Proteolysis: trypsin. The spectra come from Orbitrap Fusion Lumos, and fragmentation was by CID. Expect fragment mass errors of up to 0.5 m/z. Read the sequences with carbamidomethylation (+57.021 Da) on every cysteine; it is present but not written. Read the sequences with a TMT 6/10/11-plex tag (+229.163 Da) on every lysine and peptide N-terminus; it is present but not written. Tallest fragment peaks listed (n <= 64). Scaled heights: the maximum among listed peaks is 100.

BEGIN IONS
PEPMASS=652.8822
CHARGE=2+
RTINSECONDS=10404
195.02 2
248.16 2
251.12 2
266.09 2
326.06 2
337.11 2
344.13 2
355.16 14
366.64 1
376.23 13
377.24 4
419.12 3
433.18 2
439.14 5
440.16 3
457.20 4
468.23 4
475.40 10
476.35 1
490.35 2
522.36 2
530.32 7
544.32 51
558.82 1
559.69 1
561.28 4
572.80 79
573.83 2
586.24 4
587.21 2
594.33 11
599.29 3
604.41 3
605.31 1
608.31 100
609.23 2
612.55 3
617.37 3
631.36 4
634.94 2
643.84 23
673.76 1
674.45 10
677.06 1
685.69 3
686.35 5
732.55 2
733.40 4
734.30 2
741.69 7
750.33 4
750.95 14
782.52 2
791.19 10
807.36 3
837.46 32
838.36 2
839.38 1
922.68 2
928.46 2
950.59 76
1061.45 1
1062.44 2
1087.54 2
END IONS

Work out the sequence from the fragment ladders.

Precursor m/z = 652.8822, charge = 2+, neutral mass = 1303.750 Da.

y ladder, read from the C-terminal end, beginning with water plus a proton (19.018):
y 355.16: +336.14 = a gap of unknown composition
y 468.23: +113.07 = L/I
y 631.36: +163.13 = Y
From the end of the y ladder to the whole peptide (MH+): 673.40 = a gap consistent with K(+229.16) + S, after taking off the terminal +229.16

b series, N-terminal end first, starting from the mass of a proton (1.007):
b1 377.24: +376.23 = F with the terminal +229.16
b2 490.35: +113.11 = L/I
b3 561.28: +70.93 = A
b4 674.45: +113.17 = L/I
b5 837.46: +163.01 = Y
b6 950.59: +113.13 = L/I
From the final b ion to the full peptide (MH+, water subtracted): 336.16 = a gap of unknown composition

Result: FLALYL<336.14>, incomplete where a mass is shown. L = Leu or Ile.

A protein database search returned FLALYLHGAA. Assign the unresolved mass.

HGAA accounts for the 336.14 gap (calc. 336.155).
Whole peptide: calculated 1303.749 Da, measured 1303.750.

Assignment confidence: 0.99
Interpreted peaks:
  608.31 b9^2
  572.80 b8^2
  950.59 b6
  544.32 b7^2
  837.46 b5
  643.84 p-18^2
  355.16 y4
  674.45 b4
  468.23 y5
  561.28 b3
  377.24 b1
  631.36 y6
  922.68 a6
  490.35 b2
  838.36 b5 13C